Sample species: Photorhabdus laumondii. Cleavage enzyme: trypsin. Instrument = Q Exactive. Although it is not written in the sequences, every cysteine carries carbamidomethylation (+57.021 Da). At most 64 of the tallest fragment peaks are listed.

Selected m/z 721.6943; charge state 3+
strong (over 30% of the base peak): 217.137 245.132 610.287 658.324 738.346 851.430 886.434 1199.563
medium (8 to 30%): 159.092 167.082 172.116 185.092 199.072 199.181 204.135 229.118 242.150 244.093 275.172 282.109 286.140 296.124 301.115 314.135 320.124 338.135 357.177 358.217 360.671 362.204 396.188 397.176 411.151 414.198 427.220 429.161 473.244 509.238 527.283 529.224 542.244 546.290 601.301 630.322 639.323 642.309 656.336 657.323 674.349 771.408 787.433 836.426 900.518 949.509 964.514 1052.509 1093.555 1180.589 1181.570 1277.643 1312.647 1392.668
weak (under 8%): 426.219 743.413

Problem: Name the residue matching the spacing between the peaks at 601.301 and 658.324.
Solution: Between the peaks lies a gap of 57.023, matching glycine (G), for which the residue mass is 57.021.

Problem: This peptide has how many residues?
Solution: Its length is 20 residues.

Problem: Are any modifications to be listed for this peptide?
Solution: Yep: oxidation on M16.

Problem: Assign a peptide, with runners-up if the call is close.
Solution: MILDQGIDPSELLQTM(+15.99)SAGK
Probability: 99%

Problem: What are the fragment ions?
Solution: internal PS-H2O at 167.082, internal PS at 185.092, y2 at 204.135, a2 at 217.137, internal LD at 229.118, internal LQ at 242.150, internal DQ at 244.093, b2 at 245.132, y3 at 275.172, internal GID at 286.140, internal PSE-H2O at 296.124, internal DQG at 301.115, internal PSE at 314.135, internal LDQ at 357.177, b3 at 358.217, y7-H2O 2+ at 360.671, y4 at 362.204, internal LDQG at 414.198, y8 2+ at 426.219, internal PSEL at 427.220, internal DPSE at 429.161, b4 at 473.244, y5 at 509.238, y6-CH4SO at 546.290, b5 at 601.301, y6 at 610.287, y12-H2O 2+ at 630.322, y12 2+ at 639.323, b6 at 658.324, y7-CH4SO at 674.349, y7 at 738.346, a7 at 743.413, b7 at 771.408, y8-CH4SO at 787.433, y8 at 851.430, b8 at 886.434, y9-CH4SO at 900.518, y9 at 964.514, b10-H2O at 1052.509, y10 at 1093.555, y11 at 1180.589, b11 at 1199.563, y12 at 1277.643, b12 at 1312.647, y13 at 1392.668

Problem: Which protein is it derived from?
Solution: DNA-binding protein (GPY51_17440, A0A6L9JMI1), residues 63 to 82.

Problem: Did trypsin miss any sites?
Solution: The peptide contains none.

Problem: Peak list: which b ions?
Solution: b2, b3, b4, b5, b6, b7, b8, b11 and b12.

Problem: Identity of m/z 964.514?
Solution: m/z 964.514 is labelled y9, which refers to the last 9 residues (LLQTMSAGK), charge 1+.